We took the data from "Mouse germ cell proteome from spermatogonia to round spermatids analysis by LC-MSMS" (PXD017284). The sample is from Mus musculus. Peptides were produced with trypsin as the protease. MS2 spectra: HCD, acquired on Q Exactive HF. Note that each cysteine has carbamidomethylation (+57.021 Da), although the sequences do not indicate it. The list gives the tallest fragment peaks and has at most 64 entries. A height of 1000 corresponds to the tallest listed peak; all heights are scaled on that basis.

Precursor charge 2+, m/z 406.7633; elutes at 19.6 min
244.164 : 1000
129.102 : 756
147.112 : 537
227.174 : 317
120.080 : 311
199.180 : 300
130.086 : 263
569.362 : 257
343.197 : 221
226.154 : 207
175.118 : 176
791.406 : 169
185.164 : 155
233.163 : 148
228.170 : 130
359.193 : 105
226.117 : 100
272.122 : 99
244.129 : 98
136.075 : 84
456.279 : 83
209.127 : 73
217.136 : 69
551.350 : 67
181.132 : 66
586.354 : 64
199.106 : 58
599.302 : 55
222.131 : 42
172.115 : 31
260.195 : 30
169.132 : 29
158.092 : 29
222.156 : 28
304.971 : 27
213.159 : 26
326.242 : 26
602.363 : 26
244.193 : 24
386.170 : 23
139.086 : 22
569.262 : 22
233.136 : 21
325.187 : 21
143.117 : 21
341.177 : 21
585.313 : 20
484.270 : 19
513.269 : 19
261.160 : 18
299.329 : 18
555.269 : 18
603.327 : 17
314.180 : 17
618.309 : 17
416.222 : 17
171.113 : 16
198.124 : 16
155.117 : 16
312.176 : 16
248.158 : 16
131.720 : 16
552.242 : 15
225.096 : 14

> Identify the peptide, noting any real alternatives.
1. LLVKDPK (prob. 95%)

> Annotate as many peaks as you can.
y(1)-H2O 129.10; y(1)-NH3 130.09; y(1) 147.11; internal LV-CO 185.16; a(2) 199.18; internal LV 213.16; y(2)-H2O 226.15; b(2) 227.17; internal VK 228.17; internal KD 244.13; y(2) 244.16; b(3) 326.24; y(3)-H2O 341.18; internal VKD 343.20; y(3) 359.19; internal LVKD 456.28; b(5)-H2O 551.35; b(5) 569.36; y(5) 586.35

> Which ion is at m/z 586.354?
That peak, m/z 586.354, is y(5): the last 5 residues (VKDPK), charge 1+.

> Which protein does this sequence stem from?
Cyclic nucleotide-gated channel alpha-2 (Cnga2, Q62398), residues 205 to 211; the same sequence is also encoded elsewhere (other genes: 2).